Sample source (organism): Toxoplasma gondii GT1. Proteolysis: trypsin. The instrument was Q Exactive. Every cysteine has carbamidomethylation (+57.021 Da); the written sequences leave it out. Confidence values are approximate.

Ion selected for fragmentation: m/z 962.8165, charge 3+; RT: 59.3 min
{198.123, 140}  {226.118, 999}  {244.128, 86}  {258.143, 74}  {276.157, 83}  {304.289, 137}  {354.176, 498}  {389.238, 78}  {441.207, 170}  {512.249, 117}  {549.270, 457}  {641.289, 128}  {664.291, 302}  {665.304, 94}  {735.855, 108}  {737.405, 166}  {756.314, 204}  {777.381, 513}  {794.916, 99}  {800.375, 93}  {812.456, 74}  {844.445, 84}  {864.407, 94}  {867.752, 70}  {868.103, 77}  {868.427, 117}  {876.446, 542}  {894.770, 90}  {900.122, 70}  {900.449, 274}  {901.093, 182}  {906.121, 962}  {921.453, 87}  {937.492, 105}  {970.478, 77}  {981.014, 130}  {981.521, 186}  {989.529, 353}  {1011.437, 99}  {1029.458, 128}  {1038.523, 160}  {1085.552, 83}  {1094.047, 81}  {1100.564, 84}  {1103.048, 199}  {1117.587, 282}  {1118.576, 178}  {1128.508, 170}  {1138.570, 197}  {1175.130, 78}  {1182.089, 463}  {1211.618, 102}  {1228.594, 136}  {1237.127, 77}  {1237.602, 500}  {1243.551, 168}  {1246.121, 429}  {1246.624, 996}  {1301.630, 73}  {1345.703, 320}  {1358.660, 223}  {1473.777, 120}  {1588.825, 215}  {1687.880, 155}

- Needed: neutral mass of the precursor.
  2885.428 Da, calculated as (m/z − 1.00728) × 3.

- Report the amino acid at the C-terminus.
  K (lysine).

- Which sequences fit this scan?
  GIPQQSAEDSSVVDKVEQIVLDCLEK
Probability correct: 0.99

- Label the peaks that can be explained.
  198.123 -> PQ-CO internal; 226.118 -> PQ internal; 244.128 -> DK internal; 258.143 -> y2-H2O; 276.157 -> y2; 354.176 -> PQQ internal; 389.238 -> y3; 441.207 -> PQQS internal; 512.249 -> PQQSA internal; 549.270 -> y4; 641.289 -> PQQSAE internal; 664.291 -> y5; 737.405 -> y12^2; 777.381 -> y6; 794.916 -> y13^2; 844.445 -> y14^2; 876.446 -> y7; 937.492 -> y16^2; 981.014 -> y17^2; 981.521 -> y17^2 iso1; 989.529 -> y8; 1038.523 -> y18^2; 1094.047 -> y19-H2O^2; 1100.564 -> y9-NH3; 1103.048 -> y19^2; 1117.587 -> y9; 1138.570 -> y20^2; 1182.089 -> y21^2; 1237.127 -> y22-H2O^2; 1237.602 -> y22-NH3^2; 1246.121 -> y22^2; 1246.624 -> y10; 1301.630 -> y23-NH3^2; 1345.703 -> y11; 1358.660 -> y24^2; 1473.777 -> y12; 1588.825 -> y13; 1687.880 -> y14

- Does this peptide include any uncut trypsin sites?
  Uncut after K15; total 1.

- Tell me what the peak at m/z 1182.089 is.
  You are looking at y21^2 at m/z 1182.089, which corresponds to the last 21 residues (SAEDSSVVDKVEQIVLDCLEK), charge 2+.

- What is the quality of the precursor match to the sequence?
  By calculation the m/z is 962.8182, which means an error of -1.8 ppm.